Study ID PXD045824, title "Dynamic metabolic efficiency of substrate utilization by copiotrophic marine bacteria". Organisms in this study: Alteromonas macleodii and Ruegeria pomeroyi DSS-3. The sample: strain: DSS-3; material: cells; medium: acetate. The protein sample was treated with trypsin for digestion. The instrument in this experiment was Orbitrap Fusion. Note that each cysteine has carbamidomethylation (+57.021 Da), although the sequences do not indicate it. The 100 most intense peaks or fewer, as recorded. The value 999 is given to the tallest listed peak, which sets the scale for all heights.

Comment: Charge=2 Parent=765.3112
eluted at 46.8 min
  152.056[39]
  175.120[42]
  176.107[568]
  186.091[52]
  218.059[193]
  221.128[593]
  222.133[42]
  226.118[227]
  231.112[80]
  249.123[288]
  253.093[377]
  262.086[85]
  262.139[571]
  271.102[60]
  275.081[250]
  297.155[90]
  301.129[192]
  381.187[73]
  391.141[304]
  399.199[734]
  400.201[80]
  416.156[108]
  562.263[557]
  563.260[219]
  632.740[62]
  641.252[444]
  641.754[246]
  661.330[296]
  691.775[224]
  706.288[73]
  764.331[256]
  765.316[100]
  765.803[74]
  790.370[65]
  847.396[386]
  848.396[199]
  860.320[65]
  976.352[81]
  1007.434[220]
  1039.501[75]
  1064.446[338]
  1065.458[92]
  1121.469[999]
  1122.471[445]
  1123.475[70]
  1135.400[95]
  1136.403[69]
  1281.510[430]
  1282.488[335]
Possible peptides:
#1 FTCGGCGEVYHDK (confidence 0.99)
Formula: C64H92N18O22S2 | Calculated mass: 1528.6075 Da | Protein match: Adenylate kinase (adk-1, Q5LW36) | Organism: Ruegeria pomeroyi | Observed mass: 1528.608 Da | Residues the ladder does not order: D12-K13
Peak assignments:
262.139 y2 +DK
399.199 y3 +H
562.263 y4 +Y
661.330 y5 +V
790.370 y6 +E
847.396 y7 +G
1007.434 y8 +C
1064.446 y9 +G
1121.469 y10 +G
1281.510 y11 +C
641.252 y11 2+
691.775 y12 2+ +T
249.123 b2 +FT
381.187 y3-H2O
632.740 y11-NH3 2+
231.112 b2-H2O
391.141 b3-H2O
221.128 a2
765.316 precursor 2+
218.059 int. CG
253.093 int. HD
262.086 int. TC
275.081 int. CGG
301.129 int. YH
416.156 int. YHD
222.133 a2 isotope
400.201 y3 isotope
641.754 y11 2+ isotope
848.396 y7 isotope
1065.458 y9 isotope
1122.471 y10 isotope
1123.475 y10 2nd isotope